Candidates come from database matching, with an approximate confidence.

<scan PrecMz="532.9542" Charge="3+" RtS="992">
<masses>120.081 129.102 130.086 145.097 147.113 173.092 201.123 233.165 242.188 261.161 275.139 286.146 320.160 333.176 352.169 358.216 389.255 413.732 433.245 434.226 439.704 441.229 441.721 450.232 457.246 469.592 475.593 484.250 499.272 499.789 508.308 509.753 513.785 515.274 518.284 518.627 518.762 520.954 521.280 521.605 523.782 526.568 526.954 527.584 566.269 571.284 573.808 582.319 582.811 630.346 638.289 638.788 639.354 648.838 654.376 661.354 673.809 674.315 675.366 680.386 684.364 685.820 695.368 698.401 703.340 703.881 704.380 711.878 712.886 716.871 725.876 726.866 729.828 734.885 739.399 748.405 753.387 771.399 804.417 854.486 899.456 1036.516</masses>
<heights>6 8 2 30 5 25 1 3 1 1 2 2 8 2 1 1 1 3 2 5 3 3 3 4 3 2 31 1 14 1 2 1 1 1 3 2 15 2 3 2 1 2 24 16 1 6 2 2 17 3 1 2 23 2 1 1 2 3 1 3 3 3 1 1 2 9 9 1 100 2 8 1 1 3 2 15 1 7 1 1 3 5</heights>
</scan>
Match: TAFLKHQSLHTGEK
Probability: 99%
Modified residues: none
Chemical formula: C71H113N21O21
Precursor neutral mass: 1595.841 Da
Stretches of unproven order: none
Fragment assignments: 712.89 [y12^2] | 475.59 [y12^3] | 145.10 [a2] | 173.09 [b2] | 526.95 [p-H2O^3] | 639.35 [y11^2] | 582.81 [y10^2] | 748.41 [y13^2] | 518.76 [y9^2] | 499.27 [y13^3] | 704.38 [y12-NH3^2] | 703.88 [y12-H2O^2] | 725.88 [b13^2] | 320.16 [b3] | 129.10 [y1-H2O] | 771.40 [y7] | 120.08 [immonium F] | 571.28 [y5] | 147.11 [y1] | 1036.52 [y9] | 434.23 [y4] | 450.23 [y8^2] | 680.39 [b6-H2O] | 441.72 [y8-NH3^2] | 441.23 [y8-H2O^2] | 684.36 [y6] | 899.46 [y8] | 413.73 [b7^2] | 233.17 [FL-CO internal] | 457.25 [b8^2] | 630.35 [y11-H2O^2] | 130.09 [y1-NH3] | 582.32 [b10^2] | 333.18 [y3] | 286.15 [y5^2] | 739.40 [y13-H2O^2] | 573.81 [b10-NH3^2] | 433.25 [b4] | 716.87 [b13-H2O^2] | 242.19 [LK internal] | 513.79 [b9^2] | 509.75 [y9-H2O^2] | 261.16 [FL internal] | 661.35 [b12^2] | 389.26 [FLK internal] | 201.12 [SL internal] | 698.40 [b6] | 753.39 [y7-H2O]

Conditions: Sample details: run type: standard. Fragmentation | HCD. Material: synthetic peptides.